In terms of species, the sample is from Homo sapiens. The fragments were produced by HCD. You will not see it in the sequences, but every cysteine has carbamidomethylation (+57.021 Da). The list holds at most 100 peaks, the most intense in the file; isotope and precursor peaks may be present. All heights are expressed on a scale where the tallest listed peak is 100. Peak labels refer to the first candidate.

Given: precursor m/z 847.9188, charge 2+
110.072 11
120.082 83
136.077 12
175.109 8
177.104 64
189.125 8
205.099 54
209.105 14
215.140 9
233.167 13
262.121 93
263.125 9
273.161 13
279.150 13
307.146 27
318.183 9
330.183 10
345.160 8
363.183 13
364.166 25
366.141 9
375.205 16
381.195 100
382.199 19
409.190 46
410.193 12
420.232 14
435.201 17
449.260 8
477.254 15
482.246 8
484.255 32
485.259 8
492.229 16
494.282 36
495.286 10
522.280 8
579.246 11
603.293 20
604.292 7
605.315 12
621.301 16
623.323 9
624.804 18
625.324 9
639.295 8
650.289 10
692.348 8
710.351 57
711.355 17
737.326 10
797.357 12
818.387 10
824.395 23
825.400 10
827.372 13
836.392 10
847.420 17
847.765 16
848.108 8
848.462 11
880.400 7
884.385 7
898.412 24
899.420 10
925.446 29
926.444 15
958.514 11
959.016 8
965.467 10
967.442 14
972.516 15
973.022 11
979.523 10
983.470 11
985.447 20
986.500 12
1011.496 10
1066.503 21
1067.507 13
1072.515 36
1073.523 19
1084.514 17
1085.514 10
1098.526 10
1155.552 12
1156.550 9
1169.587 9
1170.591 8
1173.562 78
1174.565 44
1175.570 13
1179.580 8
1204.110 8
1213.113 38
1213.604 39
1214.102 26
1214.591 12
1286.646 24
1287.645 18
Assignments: [(189.13, "y2 +VA"), (484.26, "y5 +HAS"), (710.35, "y7 +PE"), (824.40, "y8 +N"), (925.45, "y9 +T"), (1072.52, "y10 +F"), (1173.56, "y11 +T"), (1286.65, "y12 +I"), (205.10, "b2 +GF"), (262.12, "b3 +G"), (409.19, "b4 +F"), (522.28, "b5 +I"), (623.32, "b6 +T"), (692.35, "y7-H2O"), (1155.55, "y11-H2O"), (605.32, "b6-H2O"), (177.10, "a2"), (381.20, "a4"), (494.28, "a5"), (209.11, "internal-HA"), (215.14, "internal-IT"), (318.18, "internal-GFI"), (364.17, "internal-PEH"), (435.20, "internal-PEHA"), (621.30, "internal-PEHASV"), (110.07, "imm(H)"), (120.08, "imm(F)"), (263.13, "b3 iso1"), (382.20, "a4 iso1"), (410.19, "b4 iso1"), (485.26, "y5 iso1"), (495.29, "a5 iso1"), (711.36, "y7 iso1"), (825.40, "y8 iso1"), (926.44, "y9 iso1"), (1073.52, "y10 iso1"), (1156.55, "y11-H2O iso1"), (1174.57, "y11 iso1"), (1175.57, "y11 iso2"), (1287.65, "y12 iso1")]
Likeliest peptide: GFGFITFTNPEHASVA (confidence 99%)
PTMs: none
Formula: C79H111N19O23
Monoisotopic mass: 1693.8100 Da
Precursor mass error: +7.7 ppm
Cleavages seen: 10 of 15
Precursor neutral mass: 1693.823 Da
Residues the ladder does not order: G1-F2, P10-E11, H12-S14, V15-A16